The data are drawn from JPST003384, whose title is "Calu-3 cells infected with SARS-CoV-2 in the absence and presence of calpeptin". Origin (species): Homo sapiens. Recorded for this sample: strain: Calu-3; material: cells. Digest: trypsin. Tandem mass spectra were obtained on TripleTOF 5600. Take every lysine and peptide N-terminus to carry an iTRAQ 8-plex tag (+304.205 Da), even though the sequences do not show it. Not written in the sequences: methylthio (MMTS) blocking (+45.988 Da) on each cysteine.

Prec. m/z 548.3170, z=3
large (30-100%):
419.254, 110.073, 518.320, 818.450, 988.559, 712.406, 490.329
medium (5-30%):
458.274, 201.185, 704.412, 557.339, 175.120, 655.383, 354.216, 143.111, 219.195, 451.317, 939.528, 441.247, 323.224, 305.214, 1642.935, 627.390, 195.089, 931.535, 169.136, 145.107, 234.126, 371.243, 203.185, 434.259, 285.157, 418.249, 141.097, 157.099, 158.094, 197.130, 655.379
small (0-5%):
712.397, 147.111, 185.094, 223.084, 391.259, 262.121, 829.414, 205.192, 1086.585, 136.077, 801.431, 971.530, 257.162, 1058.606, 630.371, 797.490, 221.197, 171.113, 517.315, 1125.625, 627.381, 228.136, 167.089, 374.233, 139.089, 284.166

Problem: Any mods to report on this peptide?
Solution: None.

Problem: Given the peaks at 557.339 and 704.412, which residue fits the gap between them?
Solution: The interval measures 147.073 and matches phenylalanine (F), residue mass 147.068.

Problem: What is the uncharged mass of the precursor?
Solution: By the relation M = (m/z − 1.00728) × 3, M is 1641.929 Da.

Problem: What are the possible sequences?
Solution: NVHGINFVSPVR [confident]

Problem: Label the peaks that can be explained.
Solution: imm H = 110.073 | y1-NH3 = 158.094 | int(GI) = 171.113 | y1 = 175.120 | int(SP) = 185.094 | int(HG) = 195.089 | int(PV) = 197.130 | int(IN) = 228.136 | y2-NH3 = 257.162 | int(NF) = 262.121 | int(GIN) = 285.157 | whole tag = 305.214 | y3-NH3 = 354.216 | y3 = 371.243 | a1 = 391.259 | b1 = 419.254 | y4-NH3 = 441.247 | y4 = 458.274 | a2 = 490.329 | b2 = 518.320 | y5 = 557.339 | a3 = 627.390 | b3 = 655.383 | y6 = 704.412 | b4 = 712.406 | y7-NH3 = 801.431 | y7 = 818.450 | y8 = 931.535 | b6 = 939.528 | y9-NH3 = 971.530 | y9 = 988.559 | a7 = 1058.606 | b7 = 1086.585 | y10 = 1125.625 | precursor = 1642.935

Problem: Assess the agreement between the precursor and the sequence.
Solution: The mass error is +2.1 ppm, as the calculated m/z is 548.3159.

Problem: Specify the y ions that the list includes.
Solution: y1, y3, y4, y5, y6, y7, y8, y9 and y10.

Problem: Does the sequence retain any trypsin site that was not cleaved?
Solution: Missed sites: 0.